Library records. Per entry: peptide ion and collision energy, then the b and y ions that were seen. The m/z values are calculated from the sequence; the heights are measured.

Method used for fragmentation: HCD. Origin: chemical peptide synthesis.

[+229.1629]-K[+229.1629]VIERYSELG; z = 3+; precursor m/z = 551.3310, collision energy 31
[189.123,67] "y2"
[294.218,100] "b1++"
[343.752,67] "b2++"
[400.294,67] "b3++"
[464.815,67] "b4++"
[667.913,33] "b7++"
[732.435,100] "b8++"

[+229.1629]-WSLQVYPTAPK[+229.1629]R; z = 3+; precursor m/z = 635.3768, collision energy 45
[175.119,40] "y1"
[315.218,4] "y3++"
[350.737,3] "y4++"
[401.261,1] "y5++"
[416.250,33] "b1"
[449.787,11] "y6++"
[503.282,75] "b2"
[531.319,6] "y7++"
[580.853,1] "y8++"
[616.366,68] "b3"
[629.430,14] "y3"
[644.882,2] "y9++"
[700.467,8] "y4"
[744.424,100] "b4"
[744.940,1] "y11++"
[801.514,8] "y5"
[843.493,23] "b5"
[898.567,50] "y6"
[1006.556,6] "b6"
[1061.630,19] "y7"
[1160.699,10] "y8"
[1288.757,5] "y9"
[1401.842,2] "y10"
[1488.874,4] "y11"

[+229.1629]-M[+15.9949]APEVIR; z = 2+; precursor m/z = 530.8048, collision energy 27
[175.119,100] "y1"
[288.203,4] "y2"
[377.206,16] "b1"
[387.271,54] "y3"
[448.243,10] "b2"
[613.367,15] "y5"
[674.338,35] "b4"
[684.404,18] "y6"
[773.406,24] "b5"
[886.491,28] "b6"

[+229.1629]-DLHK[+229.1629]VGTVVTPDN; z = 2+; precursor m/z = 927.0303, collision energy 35
[133.061,8] "y1"
[248.088,15] "y2"
[345.140,54] "y3"
[345.197,78] "b1"
[446.188,19] "y4"
[458.281,18] "b2"
[554.848,20] "b6++"
[595.340,15] "b3"
[605.371,72] "b7++"
[654.906,100] "b8++"
[704.440,76] "b9++"
[754.964,30] "b10++"
[861.004,13] "b12++"
[952.598,15] "b4"
[1051.666,10] "b5"
[1209.736,7] "b7"
[1407.872,9] "b9"

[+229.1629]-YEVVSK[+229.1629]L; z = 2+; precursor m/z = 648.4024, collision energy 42
[393.234,37] "b1"
[489.360,21] "y2"
[522.276,100] "b2"
[576.392,57] "y3"
[582.855,6] "b6++"
[621.345,70] "b3"
[675.460,37] "y4"
[720.413,47] "b4"
[774.529,19] "y5"
[807.445,18] "b5"
[903.571,19] "y6"

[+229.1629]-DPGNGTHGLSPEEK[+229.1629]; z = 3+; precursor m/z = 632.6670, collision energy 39
[345.197,53] "b1"
[366.210,12] "y4++"
[376.276,28] "y1"
[442.250,2] "b2"
[454.725,50] "b7++"
[483.236,100] "b8++"
[499.271,6] "b3"
[505.318,29] "y2"
[539.778,18] "b9++"
[563.309,9] "y8++"
[583.294,12] "b10++"
[613.314,10] "b4"
[634.361,16] "y3"
[642.343,2] "y10++"
[670.336,20] "b5"
[731.414,99] "y4"
[771.383,55] "b6"
[776.402,8] "y13++"
[818.446,54] "y5"
[908.442,3] "b7"
[931.530,14] "y6"
[965.464,3] "b8"
[988.551,26] "y7"
[1078.548,3] "b9"
[1125.610,2] "y8"

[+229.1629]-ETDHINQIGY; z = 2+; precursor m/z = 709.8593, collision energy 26
[239.103,2] "y2"
[352.187,2] "y3"
[359.213,1] "b1"
[413.219,6] "b5++"
[470.240,20] "b6++"
[480.245,1] "y4"
[534.270,100] "b7++"
[575.287,6] "b3"
[590.812,48] "b8++"
[594.288,3] "y5"
[619.322,26] "b9++"
[712.346,16] "b4"
[825.430,18] "b5"
[844.431,1] "y7"
[939.473,9] "b6"
[1067.532,3] "b7"

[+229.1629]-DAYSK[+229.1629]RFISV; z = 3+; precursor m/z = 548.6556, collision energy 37
[118.086,14] "y1"
[205.118,51] "y2"
[318.202,4] "y3"
[345.197,56] "b1"
[416.234,53] "b2"
[489.819,8] "y6++"
[512.297,44] "b5++"
[533.335,14] "y7++"
[579.298,26] "b3"
[590.348,4] "b6++"
[614.866,15] "y8++"
[621.372,5] "y5"
[650.385,100] "y9++"
[663.882,3] "b7++"
[720.424,3] "b8++"

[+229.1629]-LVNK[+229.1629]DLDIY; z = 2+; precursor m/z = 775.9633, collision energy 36
[343.254,15] "b1"
[442.323,9] "b2"
[457.315,3] "b4++"
[514.829,39] "b5++"
[556.366,4] "b3"
[571.371,6] "b6++"
[628.884,100] "b7++"
[685.426,10] "b8++"
[995.561,2] "y6"
[1109.604,5] "y7"
[1208.672,5] "y8"
[1256.761,1] "b7"

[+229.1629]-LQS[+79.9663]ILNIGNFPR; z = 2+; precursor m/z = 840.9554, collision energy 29
[175.119,15] "y1"
[272.172,49] "y2"
[343.254,100] "b1"
[419.240,19] "y3"
[471.313,66] "b2"
[533.283,12] "y4"
[590.305,48] "y5"
[638.311,4] "b3"
[703.389,24] "y6"
[817.432,51] "y7"
[864.479,21] "b5"
[930.516,38] "y8"
[978.522,17] "b6"
[1043.600,51] "y9"
[1091.606,16] "b7"
[1210.598,7] "y10"
[1262.671,6] "b9"